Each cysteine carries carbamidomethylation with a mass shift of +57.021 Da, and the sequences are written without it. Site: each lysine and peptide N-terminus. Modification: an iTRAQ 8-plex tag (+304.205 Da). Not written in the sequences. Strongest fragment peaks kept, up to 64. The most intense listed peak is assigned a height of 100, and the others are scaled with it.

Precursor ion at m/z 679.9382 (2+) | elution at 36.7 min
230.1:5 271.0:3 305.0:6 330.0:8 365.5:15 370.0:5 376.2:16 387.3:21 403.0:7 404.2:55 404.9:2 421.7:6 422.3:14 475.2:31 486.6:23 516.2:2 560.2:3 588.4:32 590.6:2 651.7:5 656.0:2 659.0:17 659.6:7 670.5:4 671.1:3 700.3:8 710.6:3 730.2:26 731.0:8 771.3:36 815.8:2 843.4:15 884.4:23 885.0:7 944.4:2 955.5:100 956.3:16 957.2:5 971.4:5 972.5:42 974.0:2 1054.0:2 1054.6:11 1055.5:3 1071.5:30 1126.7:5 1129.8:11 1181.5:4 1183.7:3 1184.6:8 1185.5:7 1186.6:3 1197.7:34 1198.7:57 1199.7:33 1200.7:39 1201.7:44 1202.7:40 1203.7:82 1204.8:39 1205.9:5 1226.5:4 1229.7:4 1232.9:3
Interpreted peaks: {"y3 +VIR": 387.3, "y4 +E": 516.2, "y6 +AL": 700.3, "y7 +A": 771.3, "y8 +I": 884.4, "y9 +A": 955.5, "b1 +V": 404.2, "b2 +A": 475.2, "b3 +I": 588.4, "b5 +AA": 730.2, "b6 +L": 843.4, "b7 +E": 972.5, "b8 +V": 1071.5, "b9 +I": 1184.6, "y2-NH3": 271.0, "a1": 376.2, "y9 13C": 956.3, "b9 13C": 1185.5}
Top hit: VAIAALEVIR 0.99
PTMs: only the fixed ones
Elemental formula: C55[13C]7H111N16[15N]O16
Organism: Saccharomyces cerevisiae
Residues the ladder does not order: none

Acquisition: Species sampled: Saccharomyces cerevisiae. Digestion enzyme: trypsin. The fragments were produced by CID. Fragment masses are of low resolution, good to about 0.5 m/z.